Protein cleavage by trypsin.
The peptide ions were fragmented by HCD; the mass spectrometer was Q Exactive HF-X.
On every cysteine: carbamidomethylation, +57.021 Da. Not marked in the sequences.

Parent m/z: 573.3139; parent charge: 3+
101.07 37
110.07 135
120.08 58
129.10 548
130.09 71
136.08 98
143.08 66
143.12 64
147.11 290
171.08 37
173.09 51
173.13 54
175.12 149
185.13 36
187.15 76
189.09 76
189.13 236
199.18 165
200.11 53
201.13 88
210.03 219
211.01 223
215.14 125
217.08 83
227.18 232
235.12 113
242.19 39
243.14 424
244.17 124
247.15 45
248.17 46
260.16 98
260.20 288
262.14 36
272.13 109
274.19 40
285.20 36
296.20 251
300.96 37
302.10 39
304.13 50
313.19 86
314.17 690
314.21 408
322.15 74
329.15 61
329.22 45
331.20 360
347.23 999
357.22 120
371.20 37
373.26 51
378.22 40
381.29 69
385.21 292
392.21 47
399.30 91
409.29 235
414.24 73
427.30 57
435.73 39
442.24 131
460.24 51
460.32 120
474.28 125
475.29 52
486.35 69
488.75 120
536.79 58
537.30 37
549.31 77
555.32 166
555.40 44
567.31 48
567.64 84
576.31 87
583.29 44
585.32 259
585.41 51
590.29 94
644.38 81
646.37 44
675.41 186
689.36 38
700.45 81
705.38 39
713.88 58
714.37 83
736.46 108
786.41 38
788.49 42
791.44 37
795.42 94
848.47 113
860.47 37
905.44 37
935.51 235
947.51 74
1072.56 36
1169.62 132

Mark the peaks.
175.12: y1 +R | 474.28: y4 +GLE | 644.38: y6 +GL | 791.44: y7 +F | 848.47: y8 +G | 935.51: y9 +S | 1072.56: y10 +H | 536.79: y10(2+) | 1169.62: y11 +P | 585.32: y11(2+) | 713.88: y14(2+) +GTV | 795.42: y15(2+) +Y | 549.31: b5 | 646.37: b6 +P | 392.21: b7(2+) +H | 435.73: b8(2+) +S | 314.17: y6-NH3(2+) | 576.31: y11-H2O(2+) | 705.38: y14-NH3(2+) | 786.41: y15-H2O(2+) | 567.31: precursor-H2O(3+) | 567.64: precursor-NH3(3+) | 304.13: internal YGT-H2O | 322.15: internal YGT | 110.07: imm H | 120.08: imm F | 136.08: imm Y

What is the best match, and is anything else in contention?
KYGTVPHSGFGLGLER, near certain
Probably co-isolated: EASCDVLVVR [z=2] - 274.19: y2 | 373.26: y3 | 486.35: y4 | 585.41: y5 | 700.45: y6 | 947.51: y8